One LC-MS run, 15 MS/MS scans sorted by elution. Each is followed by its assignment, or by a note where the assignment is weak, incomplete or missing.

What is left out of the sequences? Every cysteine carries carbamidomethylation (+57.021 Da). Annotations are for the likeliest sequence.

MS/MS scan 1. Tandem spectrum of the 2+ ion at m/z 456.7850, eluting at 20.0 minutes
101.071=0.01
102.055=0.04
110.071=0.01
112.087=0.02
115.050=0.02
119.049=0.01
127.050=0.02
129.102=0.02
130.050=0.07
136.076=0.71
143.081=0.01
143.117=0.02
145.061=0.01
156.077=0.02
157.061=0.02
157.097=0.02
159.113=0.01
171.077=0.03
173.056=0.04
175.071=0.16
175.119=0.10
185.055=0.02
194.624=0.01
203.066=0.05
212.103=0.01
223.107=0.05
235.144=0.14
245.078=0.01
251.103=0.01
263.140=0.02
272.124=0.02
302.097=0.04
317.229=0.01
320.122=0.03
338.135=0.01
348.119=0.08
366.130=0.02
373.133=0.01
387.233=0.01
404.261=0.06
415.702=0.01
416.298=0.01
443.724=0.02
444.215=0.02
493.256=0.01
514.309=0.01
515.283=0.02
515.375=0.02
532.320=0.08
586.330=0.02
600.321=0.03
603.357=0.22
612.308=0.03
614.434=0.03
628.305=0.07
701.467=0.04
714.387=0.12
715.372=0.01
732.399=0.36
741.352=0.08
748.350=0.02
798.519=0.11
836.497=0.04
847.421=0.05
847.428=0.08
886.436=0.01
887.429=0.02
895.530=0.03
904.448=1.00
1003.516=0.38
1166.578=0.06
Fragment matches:
- 175.119: y1
- 317.229: y2
- 416.298: y3
- 614.434: y5
- 701.467: y6
- 798.519: y7
- 212.103: b2
- 112.087: immonium R-NH3
Rank 1: NPSVVVK(me)R (0.40)

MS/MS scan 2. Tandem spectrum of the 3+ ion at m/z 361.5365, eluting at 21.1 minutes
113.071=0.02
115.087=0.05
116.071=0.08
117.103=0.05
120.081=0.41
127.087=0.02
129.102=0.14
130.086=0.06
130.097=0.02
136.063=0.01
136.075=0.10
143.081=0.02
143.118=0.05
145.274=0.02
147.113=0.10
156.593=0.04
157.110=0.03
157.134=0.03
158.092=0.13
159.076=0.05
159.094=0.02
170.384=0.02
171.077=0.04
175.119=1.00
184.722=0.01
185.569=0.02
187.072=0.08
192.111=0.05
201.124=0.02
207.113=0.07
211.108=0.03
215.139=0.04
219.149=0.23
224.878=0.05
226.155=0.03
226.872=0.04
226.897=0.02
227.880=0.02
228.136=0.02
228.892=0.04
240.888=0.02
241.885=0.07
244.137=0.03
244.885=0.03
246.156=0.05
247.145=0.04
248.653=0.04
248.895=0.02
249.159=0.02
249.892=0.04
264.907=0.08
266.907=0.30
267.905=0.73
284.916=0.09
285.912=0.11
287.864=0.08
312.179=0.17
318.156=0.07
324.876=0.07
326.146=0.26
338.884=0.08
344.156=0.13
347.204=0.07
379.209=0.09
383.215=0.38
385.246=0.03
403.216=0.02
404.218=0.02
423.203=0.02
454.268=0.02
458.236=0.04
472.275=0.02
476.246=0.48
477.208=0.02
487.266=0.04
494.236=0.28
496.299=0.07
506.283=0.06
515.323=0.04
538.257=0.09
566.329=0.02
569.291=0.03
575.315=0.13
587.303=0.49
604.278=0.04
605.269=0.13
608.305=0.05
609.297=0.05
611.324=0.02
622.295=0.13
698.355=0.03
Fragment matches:
- 175.119: y1
- 312.179: y2
- 156.593: y2^2
- 383.215: y3
- 192.111: y3^2
- 496.299: y4
- 248.653: y4^2
- 611.324: y5
- 698.355: y6
- 385.246: b3
- 472.275: b4
- 587.303: b5
- 157.110: y1-H2O
- 158.092: y1-NH3
- 454.268: b4-H2O
- 569.291: b5-H2O
- 159.094: y1-NH3+i
Rank 1: K(me)ELSDIAHR (0.55); else KE(me)LSDIAHR (0.35)

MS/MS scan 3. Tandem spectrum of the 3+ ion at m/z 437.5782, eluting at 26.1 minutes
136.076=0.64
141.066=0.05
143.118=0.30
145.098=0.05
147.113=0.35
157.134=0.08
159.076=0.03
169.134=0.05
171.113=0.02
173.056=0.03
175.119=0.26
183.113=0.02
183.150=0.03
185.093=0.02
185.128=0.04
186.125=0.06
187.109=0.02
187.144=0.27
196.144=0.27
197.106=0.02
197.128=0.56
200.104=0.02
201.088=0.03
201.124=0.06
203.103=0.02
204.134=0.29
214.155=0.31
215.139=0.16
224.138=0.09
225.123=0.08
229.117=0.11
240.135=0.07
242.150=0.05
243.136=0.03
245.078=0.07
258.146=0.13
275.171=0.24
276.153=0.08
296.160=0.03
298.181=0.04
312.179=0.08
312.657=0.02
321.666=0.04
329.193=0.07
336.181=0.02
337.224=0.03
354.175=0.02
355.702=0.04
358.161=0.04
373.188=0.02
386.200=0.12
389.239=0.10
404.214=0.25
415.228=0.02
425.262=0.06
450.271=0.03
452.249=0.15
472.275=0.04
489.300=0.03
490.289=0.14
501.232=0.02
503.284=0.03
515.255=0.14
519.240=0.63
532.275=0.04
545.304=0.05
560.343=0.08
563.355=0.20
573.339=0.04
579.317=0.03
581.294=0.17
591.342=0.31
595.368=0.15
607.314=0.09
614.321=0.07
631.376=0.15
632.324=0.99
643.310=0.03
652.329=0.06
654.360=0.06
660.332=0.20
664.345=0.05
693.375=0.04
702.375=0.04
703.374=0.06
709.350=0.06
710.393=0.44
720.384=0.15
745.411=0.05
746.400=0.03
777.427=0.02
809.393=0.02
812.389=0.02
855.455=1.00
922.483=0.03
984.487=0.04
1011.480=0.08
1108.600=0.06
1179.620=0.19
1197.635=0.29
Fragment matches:
- 147.113: y1
- 276.153: y2
- 389.239: y3
- 490.289: y4
- 984.487: y8
- 1197.635: y10
- 185.128: b2
- 591.342: b5
- 720.384: b6
- 922.483: b8
- 258.146: y2-H2O
- 472.275: y4-H2O
- 1108.600: y9-H2O
- 1179.620: y10-H2O
- 573.339: b5-H2O
- 702.375: b6-H2O
- 703.374: b6-NH3
- 157.134: a2
- 563.355: a5
- 136.076: immonium Y
Rank 1: LAK(me)TYETTLEK (0.90)
Molecular formula: C59H99N13O20
Error: -0.1 ppm
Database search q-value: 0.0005

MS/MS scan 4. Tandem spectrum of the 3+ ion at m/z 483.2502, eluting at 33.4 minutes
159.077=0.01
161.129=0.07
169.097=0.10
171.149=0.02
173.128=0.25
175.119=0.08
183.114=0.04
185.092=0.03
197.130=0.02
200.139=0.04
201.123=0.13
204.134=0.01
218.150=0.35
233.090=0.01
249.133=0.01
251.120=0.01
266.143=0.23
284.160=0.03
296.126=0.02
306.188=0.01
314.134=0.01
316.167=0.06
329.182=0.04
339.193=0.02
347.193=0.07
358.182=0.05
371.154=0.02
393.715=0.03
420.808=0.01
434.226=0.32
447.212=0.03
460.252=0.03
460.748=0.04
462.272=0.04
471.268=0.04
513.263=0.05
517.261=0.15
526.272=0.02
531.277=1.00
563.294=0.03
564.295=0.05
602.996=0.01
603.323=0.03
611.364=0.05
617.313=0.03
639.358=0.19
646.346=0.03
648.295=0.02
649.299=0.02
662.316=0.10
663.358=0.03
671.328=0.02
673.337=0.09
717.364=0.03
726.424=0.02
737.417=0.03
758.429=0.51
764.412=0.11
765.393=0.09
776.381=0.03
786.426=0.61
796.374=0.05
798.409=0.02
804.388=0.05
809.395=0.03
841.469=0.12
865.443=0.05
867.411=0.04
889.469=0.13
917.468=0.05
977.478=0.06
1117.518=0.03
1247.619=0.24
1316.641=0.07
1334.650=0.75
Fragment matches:
- 161.129: y1
- 218.150: y2
- 347.193: y3
- 434.226: y4
- 531.277: y5
- 266.143: y5^2
- 662.316: y6
- 977.478: y9
- 1247.619: y11
- 1334.650: y12
- 201.123: b2
- 471.268: b4
- 639.358: b6
- 786.426: b7
- 393.715: b7^2
- 917.468: b8
- 200.139: y2-H2O
- 329.182: y3-H2O
- 513.263: y5-H2O
- 1316.641: y12-H2O
- 183.114: b2-H2O
- 173.128: a2
- 611.364: a6
- 758.429: a7
- 889.469: a8
- 169.097: int PA
- 185.092: int PS
- 296.126: int PSE-H2O
- 314.134: int PSE
- 316.167: int PAF
- 358.182: int SNR
- 371.154: int PSEG
Rank 1: ISNRPAFMPSEGK(me) (0.85)
Molecular formula: C63H102N18O19S
Error: -0.1 ppm

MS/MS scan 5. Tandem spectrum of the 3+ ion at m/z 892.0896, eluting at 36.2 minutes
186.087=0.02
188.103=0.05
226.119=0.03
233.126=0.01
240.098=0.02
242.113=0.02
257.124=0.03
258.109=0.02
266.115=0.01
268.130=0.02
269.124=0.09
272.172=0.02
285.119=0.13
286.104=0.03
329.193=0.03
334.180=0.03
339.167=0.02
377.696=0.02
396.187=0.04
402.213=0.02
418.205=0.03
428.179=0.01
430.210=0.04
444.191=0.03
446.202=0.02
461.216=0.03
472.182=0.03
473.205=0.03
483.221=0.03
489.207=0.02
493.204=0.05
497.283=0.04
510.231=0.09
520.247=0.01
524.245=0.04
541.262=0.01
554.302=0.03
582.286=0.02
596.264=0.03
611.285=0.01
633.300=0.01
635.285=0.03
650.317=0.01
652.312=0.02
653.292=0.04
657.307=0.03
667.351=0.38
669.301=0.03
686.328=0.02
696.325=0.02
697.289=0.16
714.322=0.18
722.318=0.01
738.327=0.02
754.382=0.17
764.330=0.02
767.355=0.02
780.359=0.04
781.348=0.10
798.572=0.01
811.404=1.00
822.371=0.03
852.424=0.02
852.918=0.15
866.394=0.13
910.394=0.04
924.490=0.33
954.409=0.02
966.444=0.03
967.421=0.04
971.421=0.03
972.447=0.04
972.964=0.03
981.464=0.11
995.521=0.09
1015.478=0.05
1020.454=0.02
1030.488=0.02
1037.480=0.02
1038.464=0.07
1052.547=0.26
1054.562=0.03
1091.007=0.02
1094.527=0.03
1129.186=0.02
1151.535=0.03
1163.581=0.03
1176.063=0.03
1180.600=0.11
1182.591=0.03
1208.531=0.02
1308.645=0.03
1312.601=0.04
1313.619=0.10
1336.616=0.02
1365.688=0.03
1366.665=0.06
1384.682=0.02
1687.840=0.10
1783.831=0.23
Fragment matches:
- 272.172: y2
- 329.193: y3
- 497.283: y5
- 554.302: y6
- 667.351: y7
- 334.180: y7^2
- 754.382: y8
- 377.696: y8^2
- 811.404: y9
- 924.490: y10
- 995.521: y11
- 1052.547: y12
- 1180.600: y13
- 1365.688: y15
- 852.424: y19^2
- 489.207: b5
- 714.322: b8
- 971.421: b11
- 650.317: y7-NH3
- 1163.581: y13-NH3
- 582.286: y13-NH3^2
- 472.182: b5-NH3
- 697.289: b8-NH3
- 461.216: a5
- 686.328: a8
- 186.087: int GQ
- 226.119: int PGA
- 240.098: int P(ox)GS-H2O
- 242.113: int GAP(ox)
- 257.124: int QQ
- 258.109: int P(ox)GS
- 268.130: int P(ox)GP
- 269.124: int GNP
- 285.119: int P(ox)GN
- 339.167: int PGAP(ox)
- 396.187: int PGAP(ox)G
- 428.179: int P(ox)GSP(ox)G
- 483.221: int PGAP(ox)GS
- 510.231: int P(ox)GNPGA
- 524.245: int P(ox)GPAGQ
Rank 1: GFP(ox)GNPGAP(ox)GSP(ox)GPAGQQGAIGSP(ox)GPAGPR (0.70)

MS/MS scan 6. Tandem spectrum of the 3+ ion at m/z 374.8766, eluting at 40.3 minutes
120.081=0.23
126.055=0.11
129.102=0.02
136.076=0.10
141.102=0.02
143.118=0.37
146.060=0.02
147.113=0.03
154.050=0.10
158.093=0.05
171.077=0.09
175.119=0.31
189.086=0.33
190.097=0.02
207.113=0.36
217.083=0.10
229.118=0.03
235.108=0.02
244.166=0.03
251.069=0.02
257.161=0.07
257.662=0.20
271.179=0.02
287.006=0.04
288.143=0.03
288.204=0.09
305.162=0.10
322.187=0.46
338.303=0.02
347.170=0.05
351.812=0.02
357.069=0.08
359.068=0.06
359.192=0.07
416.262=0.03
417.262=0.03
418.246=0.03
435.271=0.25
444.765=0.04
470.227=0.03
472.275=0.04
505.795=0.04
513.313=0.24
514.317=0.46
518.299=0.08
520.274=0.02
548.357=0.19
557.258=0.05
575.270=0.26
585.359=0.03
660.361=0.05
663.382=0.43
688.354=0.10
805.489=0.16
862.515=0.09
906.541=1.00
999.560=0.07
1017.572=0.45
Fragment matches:
- 175.119: y1
- 322.187: y2
- 435.271: y3
- 548.357: y4
- 663.382: y5
- 805.489: y6
- 906.541: y7
- 518.299: y8^2
- 217.083: b2
- 575.270: b5
- 688.354: b6
- 158.093: y1-NH3
- 305.162: y2-NH3
- 417.262: y3-H2O
- 418.246: y3-NH3
- 444.765: y7-H2O^2
- 1017.572: y8-H2O
- 557.258: b5-H2O
- 189.086: a2
- 660.361: a6
- 229.118: int DL
- 244.166: int TK(me)
- 359.192: int TK(me)D
- 472.275: int TK(me)DL
- 120.081: immonium F
Rank 1: SETK(me)DLLFR (0.90)
Molecular formula: C50H83N13O16
Error: -0.1 ppm
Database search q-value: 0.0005

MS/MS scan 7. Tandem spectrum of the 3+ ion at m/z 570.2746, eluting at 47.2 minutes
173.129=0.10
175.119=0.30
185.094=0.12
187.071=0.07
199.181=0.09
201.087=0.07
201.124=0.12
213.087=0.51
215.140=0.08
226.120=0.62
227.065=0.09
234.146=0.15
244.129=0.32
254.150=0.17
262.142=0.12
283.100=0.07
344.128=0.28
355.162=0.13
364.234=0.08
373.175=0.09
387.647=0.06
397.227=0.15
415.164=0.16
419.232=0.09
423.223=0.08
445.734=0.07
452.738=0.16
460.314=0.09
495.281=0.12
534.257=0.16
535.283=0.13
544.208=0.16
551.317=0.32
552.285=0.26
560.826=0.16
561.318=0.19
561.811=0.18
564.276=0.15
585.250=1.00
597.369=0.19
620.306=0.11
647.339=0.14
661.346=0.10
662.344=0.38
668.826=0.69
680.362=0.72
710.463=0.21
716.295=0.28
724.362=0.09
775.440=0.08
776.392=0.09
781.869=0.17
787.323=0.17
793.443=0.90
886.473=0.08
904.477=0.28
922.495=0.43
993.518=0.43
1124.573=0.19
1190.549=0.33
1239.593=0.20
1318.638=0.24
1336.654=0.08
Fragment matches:
- 1239.593: y13
- 373.175: b3
- 680.362: b6
- 1336.654: b14
- 668.826: b14^2
- 781.869: b16^2
- 724.362: y15-NH3^2
- 227.065: b2-H2O
- 355.162: b3-H2O
- 662.344: b6-H2O
- 1318.638: b14-H2O
- 564.276: precursor-H2O^3
Rank 1: EDKPPLAPSGGTEGPEQ (0.25)

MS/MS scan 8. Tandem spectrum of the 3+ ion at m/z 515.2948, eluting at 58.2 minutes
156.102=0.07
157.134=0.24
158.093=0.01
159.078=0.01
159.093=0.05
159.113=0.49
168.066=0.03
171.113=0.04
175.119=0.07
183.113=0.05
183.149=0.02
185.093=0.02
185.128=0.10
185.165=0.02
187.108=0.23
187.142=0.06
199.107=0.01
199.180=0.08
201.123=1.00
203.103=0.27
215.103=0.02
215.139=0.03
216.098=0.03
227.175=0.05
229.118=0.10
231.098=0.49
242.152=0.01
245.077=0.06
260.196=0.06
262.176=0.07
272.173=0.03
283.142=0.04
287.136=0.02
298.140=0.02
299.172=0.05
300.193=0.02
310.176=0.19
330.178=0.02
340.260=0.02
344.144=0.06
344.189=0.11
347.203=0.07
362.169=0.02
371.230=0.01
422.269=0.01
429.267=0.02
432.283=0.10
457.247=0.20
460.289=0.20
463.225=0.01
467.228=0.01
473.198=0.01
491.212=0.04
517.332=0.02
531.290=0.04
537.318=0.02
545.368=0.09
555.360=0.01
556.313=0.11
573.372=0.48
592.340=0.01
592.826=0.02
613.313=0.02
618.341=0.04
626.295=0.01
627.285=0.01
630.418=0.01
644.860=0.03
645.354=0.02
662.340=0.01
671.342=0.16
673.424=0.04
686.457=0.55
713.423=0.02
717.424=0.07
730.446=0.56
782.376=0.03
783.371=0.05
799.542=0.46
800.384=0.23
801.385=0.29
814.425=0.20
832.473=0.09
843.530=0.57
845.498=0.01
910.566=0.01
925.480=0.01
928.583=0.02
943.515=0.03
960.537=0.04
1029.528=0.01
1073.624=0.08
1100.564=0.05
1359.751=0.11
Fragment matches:
- 260.196: y2
- 517.332: y4
- 630.418: y5
- 832.473: y7
- 960.537: y8
- 1073.624: y9
- 537.318: y9^2
- 644.860: y11^2
- 1359.751: y12
- 185.128: b2
- 943.515: y8-NH3
- 592.340: y10-H2O^2
- 592.826: y10-NH3^2
- 157.134: a2
Rank 1: ALASQLQDSLK(me)DLK (0.25); else ALASQLQDSLKD(me)LK (0.15)

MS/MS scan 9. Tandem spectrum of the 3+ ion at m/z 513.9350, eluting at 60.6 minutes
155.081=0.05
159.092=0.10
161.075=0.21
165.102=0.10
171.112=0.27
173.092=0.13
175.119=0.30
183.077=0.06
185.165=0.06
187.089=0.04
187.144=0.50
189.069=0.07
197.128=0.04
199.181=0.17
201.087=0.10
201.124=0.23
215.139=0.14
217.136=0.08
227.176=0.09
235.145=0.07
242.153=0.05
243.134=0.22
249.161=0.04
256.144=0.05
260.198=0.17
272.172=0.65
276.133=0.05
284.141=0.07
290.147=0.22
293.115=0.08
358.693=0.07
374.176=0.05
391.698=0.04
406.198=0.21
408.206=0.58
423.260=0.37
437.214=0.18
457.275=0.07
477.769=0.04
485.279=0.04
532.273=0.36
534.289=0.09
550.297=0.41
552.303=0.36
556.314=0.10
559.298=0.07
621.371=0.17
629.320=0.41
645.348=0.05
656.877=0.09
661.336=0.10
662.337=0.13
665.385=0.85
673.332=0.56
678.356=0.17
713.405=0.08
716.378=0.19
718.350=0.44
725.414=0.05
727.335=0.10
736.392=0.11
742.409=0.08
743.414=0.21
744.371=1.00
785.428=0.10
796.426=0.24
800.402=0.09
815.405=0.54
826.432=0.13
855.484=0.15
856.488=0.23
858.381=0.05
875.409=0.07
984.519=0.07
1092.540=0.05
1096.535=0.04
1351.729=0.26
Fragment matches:
- 260.198: y2
- 423.260: y3
- 552.303: y4
- 665.385: y5
- 796.426: y6
- 1096.535: y9
- 1351.729: y11
- 189.069: b2
- 673.332: b6
- 744.371: b7
- 875.409: b8
- 534.289: y4-H2O
- 284.141: b3-H2O
- 858.381: b8-NH3
- 161.075: a2
- 716.378: a7
- 374.176: int MLE
- 406.198: int LEY
Rank 1: GMLK(me)DNAMLEYLK (0.65); else GMLKD(me)NAMLEYLK (0.20)

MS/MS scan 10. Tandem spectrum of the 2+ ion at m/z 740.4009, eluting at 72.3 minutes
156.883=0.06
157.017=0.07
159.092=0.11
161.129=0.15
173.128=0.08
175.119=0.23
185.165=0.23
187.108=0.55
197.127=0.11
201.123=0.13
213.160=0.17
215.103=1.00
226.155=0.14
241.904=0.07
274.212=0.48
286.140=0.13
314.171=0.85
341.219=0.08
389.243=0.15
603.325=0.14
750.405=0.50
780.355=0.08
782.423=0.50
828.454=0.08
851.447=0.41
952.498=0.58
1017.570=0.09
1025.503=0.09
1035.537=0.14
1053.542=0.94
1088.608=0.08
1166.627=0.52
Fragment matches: nothing assigned
Rank 1: no peptide assigned

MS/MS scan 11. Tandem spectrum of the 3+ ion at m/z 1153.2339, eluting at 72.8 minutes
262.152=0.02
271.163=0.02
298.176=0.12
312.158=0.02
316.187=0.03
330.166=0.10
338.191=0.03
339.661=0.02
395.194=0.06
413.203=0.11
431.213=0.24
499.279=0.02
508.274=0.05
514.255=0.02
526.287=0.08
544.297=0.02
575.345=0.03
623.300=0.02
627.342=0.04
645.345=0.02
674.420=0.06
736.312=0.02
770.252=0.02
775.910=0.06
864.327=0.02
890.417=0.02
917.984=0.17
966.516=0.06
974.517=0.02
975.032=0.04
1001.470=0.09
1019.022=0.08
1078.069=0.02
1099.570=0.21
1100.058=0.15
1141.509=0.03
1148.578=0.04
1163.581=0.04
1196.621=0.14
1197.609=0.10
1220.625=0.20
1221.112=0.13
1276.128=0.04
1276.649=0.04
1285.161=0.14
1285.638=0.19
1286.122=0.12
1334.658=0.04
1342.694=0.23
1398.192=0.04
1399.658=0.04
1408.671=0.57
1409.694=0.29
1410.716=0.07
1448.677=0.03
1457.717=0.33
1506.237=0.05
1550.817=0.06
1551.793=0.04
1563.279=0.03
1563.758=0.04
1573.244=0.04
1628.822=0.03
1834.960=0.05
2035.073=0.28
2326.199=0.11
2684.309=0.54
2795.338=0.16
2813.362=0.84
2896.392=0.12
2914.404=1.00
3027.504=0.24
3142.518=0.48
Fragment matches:
- 262.152: y2
- 575.345: y5
- 674.420: y6
- 966.516: y8
- 1196.621: y10
- 1550.817: y13
- 775.910: y13^2
- 1834.960: y16
- 917.984: y16^2
- 974.517: y17^2
- 2035.073: y18
- 1099.570: y19^2
- 2326.199: y20
- 1220.625: y21^2
- 1285.161: y22^2
- 2684.309: y23
- 2813.362: y24
- 2914.404: y25
- 1457.717: y25^2
- 3027.504: y26
- 3142.518: y27
- 316.187: b3
- 431.213: b4
- 544.297: b5
- 645.345: b6
- 1276.128: y22-H2O^2
- 1276.649: y22-NH3^2
- 2795.338: y24-H2O
- 1398.192: y24-H2O^2
- 2896.392: y25-H2O
- 1448.677: y25-H2O^2
- 298.176: b3-H2O
- 413.203: b4-H2O
- 526.287: b5-H2O
- 627.342: b6-H2O
- 312.158: int TID-H2O
- 330.166: int TID
Rank 1: TTIDLTEDENQYSIGNLK(me)PDTEYEVSLISR (0.75); else TTIDLTEDENQYSIGNLKPD(me)TEYEVSLISR (0.10)

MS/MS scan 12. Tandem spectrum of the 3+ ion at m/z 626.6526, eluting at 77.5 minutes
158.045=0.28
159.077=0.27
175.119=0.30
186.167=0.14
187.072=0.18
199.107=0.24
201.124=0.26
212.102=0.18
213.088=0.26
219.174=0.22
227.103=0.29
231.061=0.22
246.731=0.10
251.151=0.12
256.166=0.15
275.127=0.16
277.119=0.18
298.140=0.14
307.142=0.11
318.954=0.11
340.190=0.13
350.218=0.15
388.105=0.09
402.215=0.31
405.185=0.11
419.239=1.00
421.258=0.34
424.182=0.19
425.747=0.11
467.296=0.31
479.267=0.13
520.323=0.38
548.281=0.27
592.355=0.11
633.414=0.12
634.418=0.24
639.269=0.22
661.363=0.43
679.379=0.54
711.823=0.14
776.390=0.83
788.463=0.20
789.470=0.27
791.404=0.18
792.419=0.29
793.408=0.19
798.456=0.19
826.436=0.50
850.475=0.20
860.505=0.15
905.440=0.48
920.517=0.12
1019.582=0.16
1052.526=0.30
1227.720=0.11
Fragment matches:
- 175.119: y1
- 419.239: y3
- 548.281: y4
- 661.363: y5
- 776.390: y6
- 905.440: y7
- 467.296: b4
- 679.379: b6
- 340.190: b6^2
- 826.436: b7
- 402.215: y3-NH3
- 424.182: int FFE
Rank 1: K(me)IPNPDFFEDLEPFR (0.85)
Molecular formula: C89H128N20O25
Error: +0.0 ppm
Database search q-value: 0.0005

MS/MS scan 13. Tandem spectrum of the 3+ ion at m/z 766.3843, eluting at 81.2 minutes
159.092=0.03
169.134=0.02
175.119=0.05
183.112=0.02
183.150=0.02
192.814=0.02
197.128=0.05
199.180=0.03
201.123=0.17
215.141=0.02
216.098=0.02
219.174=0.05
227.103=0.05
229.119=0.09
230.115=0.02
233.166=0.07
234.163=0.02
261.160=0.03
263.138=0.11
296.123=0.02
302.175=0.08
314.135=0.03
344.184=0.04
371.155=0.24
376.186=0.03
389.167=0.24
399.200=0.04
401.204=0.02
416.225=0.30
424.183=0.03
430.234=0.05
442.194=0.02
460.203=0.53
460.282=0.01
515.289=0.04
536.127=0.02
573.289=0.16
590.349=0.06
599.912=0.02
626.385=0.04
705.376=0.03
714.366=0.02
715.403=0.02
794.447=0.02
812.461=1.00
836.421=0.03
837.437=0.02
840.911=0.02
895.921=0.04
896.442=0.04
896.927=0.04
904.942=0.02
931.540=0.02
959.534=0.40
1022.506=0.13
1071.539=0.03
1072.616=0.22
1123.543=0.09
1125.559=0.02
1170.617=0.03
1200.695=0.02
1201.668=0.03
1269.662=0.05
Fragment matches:
- 590.349: y5
- 705.376: y6
- 836.421: y7
- 1022.506: y8
- 1123.543: y9
- 840.911: y14^2
- 904.942: y15^2
- 229.119: b2
- 376.186: b3
- 344.184: y6-H2O^2
- 201.123: a2
- 159.092: immonium W
Rank 1: EVFIQTLDDLTWMDAETK(me)K (0.55); else EVFIQTLDDLTWMDAE(me)TKK (0.15); else EVFIQTLDDLTWMDAETKK(me) (0.05)

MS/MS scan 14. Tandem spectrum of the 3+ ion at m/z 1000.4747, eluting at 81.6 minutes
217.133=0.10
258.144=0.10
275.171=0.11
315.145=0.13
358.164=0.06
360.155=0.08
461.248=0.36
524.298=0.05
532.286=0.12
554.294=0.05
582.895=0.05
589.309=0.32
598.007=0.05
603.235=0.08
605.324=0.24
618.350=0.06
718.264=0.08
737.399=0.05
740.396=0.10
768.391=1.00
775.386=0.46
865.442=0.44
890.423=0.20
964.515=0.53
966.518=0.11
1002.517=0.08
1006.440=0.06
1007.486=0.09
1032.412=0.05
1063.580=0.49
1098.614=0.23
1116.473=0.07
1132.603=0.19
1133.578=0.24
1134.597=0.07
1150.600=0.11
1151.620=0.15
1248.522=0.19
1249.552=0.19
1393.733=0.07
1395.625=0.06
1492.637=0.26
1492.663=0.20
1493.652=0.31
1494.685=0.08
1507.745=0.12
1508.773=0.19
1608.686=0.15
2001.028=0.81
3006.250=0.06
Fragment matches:
- 275.171: y2
- 461.248: y3
- 532.286: y4
- 589.309: y5
- 775.386: y6
- 890.423: y7
- 1248.522: y10
- 1492.637: y12
- 605.324: b5
- 768.391: b6
- 865.442: b7
- 964.515: b8
- 1063.580: b9
- 1150.600: b10
- 1507.745: b13
- 258.144: y2-NH3
- 1116.473: y9-NH3
- 1132.603: b10-H2O
- 1133.578: b10-NH3
- 740.396: a6
- 315.145: int WQ
- 360.155: int DPF
- 603.235: int PFDQD
- 718.264: int PFDQDD
- 1493.652: y12+i
Rank 1: SFIK(me)DYPVVSIEDPFDQDDWGAWQK (0.70); else SFIKD(me)YPVVSIEDPFDQDDWGAWQK (0.10)

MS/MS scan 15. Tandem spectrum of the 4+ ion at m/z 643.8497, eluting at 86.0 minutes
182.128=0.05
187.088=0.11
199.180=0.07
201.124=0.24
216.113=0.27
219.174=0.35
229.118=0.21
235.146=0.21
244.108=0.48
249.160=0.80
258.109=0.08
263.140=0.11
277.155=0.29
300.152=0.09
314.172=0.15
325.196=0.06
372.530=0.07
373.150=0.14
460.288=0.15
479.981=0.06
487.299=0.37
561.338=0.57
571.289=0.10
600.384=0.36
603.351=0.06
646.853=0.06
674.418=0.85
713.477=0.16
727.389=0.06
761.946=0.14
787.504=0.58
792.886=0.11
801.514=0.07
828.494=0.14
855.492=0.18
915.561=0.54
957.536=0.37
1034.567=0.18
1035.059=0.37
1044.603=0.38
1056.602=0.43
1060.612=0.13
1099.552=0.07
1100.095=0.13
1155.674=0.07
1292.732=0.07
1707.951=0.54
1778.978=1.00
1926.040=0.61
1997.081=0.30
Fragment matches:
- 487.299: y4
- 600.384: y5
- 828.494: y7
- 957.536: y8
- 1056.602: y9
- 1155.674: y10
- 1292.732: y11
- 1707.951: y15
- 1778.978: y16
- 1926.040: y17
- 1997.081: y18
- 1034.567: y19^2
- 277.155: b2
- 249.160: a2
- 201.124: int VE-CO
- 229.118: int VE
- 235.146: int YV-CO
- 258.109: int AGE
- 263.140: int YV
Rank 1: LYVEAAFAGESK(me)HVVEDLIAQIR (0.70); else LYVEAAFAGE(me)SKHVVEDLIAQIR (0.15)

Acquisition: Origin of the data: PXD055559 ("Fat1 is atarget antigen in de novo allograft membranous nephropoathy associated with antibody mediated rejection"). Species sampled: Homo sapiens. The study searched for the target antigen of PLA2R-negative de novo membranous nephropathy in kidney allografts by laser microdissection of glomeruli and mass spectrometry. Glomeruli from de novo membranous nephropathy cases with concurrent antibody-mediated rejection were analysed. Sample conditions: material: kidney allograft glomeruli (laser-microdissected, FFPE). Enzyme: trypsin. The instrument in this experiment was Q Exactive.